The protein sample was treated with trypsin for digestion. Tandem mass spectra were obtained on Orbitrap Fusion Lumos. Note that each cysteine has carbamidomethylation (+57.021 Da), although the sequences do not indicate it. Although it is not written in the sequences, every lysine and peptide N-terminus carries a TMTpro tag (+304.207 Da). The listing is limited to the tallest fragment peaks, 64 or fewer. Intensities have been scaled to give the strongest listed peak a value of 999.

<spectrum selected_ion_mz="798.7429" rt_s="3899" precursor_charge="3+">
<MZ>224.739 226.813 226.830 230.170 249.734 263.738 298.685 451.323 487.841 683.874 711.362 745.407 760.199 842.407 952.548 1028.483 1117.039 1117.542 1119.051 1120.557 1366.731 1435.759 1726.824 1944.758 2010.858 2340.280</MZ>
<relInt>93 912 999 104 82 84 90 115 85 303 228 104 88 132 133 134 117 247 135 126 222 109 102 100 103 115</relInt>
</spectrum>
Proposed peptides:
1) AGYDMWPGPYGSGGSRK (fairly confident, 90%)
PTMs: only the fixed ones; Precursor mass error: -0.6 ppm; Cleavages seen: 5 of 16; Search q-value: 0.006; Neutral mass: 2393.207 Da; Stretches of unproven order: A1-D4, P7-Y10, G11-R16
Fragment assignments: 451.32 [y1]; 683.87 [y11 2+]; 711.36 [b4]; 842.41 [b5]; 952.55 [y7]; 1028.48 [b6]; 1366.73 [y11]